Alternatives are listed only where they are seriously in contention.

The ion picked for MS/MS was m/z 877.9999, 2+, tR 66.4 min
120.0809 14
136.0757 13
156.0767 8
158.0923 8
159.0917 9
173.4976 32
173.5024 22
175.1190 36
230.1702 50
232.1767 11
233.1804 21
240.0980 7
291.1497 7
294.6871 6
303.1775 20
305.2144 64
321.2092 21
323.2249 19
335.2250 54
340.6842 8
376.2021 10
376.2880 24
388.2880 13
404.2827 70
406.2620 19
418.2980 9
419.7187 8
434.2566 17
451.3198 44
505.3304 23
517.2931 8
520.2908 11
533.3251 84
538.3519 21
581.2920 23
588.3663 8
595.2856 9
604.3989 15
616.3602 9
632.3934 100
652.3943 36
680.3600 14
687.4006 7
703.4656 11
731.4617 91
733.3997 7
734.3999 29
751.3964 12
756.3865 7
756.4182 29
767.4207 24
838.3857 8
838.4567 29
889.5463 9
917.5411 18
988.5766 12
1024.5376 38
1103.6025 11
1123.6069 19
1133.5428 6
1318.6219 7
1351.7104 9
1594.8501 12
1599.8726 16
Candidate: (+304.21)-VEVVWADNSK(+304.21)
Posterior probability: 0.99
Mods: a TMTpro tag on the N-terminus and a TMTpro tag on K10; Elemental formula: C67[13C]14H129N15[15N]4O23; Theoretical neutral mass: 1753.9860 Da; Precursor mass error: -0.4 ppm; Intensity explained: 54%; Bond coverage: 9 of 9; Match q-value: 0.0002; Protein: (E3-independent) E2 ubiquitin-conjugating enzyme (Ube2o, A0A8I6A0W6); Position in protein: 688-697; Organism: Rattus norvegicus; Observed mass: 1753.985 Da
Explained peaks:
imm W	159.0917
whole tag	305.2144
a1	376.2880
b1	404.2827
y1	451.3198
a2	505.3304
b2	533.3251
y2	538.3519
a3	604.3989
b3	632.3934
y3	652.3943
a4	703.4656
b4	731.4617
y4	767.4207
y5	838.4567
a5	889.5463
b5	917.5411
b6	988.5766
y6	1024.5376
b7	1103.6025
y7	1123.6069
y9	1351.7104

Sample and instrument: The sample derives from Rattus norvegicus. Digestion of the proteins employed trypsin. Precursors were fragmented using HCD; instrument: Orbitrap Fusion.